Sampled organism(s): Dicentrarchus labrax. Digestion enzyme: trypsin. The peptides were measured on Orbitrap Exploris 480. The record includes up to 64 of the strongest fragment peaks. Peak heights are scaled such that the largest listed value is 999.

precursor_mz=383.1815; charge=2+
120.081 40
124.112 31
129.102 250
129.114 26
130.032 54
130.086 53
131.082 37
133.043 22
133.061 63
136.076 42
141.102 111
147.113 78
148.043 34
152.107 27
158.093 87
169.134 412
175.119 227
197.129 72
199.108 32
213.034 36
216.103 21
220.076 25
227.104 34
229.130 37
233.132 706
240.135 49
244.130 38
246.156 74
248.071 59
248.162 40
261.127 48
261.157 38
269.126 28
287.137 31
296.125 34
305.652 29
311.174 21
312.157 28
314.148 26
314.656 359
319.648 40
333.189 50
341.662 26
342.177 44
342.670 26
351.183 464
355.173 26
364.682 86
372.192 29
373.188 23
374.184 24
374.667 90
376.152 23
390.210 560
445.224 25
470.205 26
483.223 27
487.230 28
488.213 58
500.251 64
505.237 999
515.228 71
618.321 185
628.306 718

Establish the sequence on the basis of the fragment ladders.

With m/z 383.1815 and charge 2+, the precursor has a neutral mass of 764.348 Da.

Take water plus a proton (19.018) as the start and read the y series from the C-terminus:
y1 175.119: +156.101 = R
y2 246.156: +71.037 = A
y3 333.189: +87.033 = S
y4 390.210: +57.021 = G
y5 505.237: +115.027 = D
y6 618.321: +113.084 = L/I
Last y -> MH+ (whole peptide): 147.03 = M(+15.99)

From the N-terminus, the b series, with one proton (1.007) as its origin:
b2 261.127: +260.120 = tentatively L/I + M(+15.99), or P + Y, order unknown
b3 376.152: +115.025 = D

Result: M[Oxidation]IDGSAR, 764.349 Da (calculated). These steps cannot tell L from I.

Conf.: firm, 99%
Fragment ions:
- 175.12: y1
- 246.16: y2
- 333.19: y3
- 390.21: y4
- 505.24: y5
- 618.32: y6
- 261.13: b2
- 376.15: b3
- 158.09: y1-NH3
- 229.13: y2-NH3
- 373.19: y4-NH3
- 487.23: y5-H2O
- 488.21: y5-NH3
- 197.13: b2-CH4SO
- 312.16: b3-CH4SO
- 233.13: a2
- 351.18: prec-CH4SO++
- 374.67: prec-NH3++
- 129.11: imm R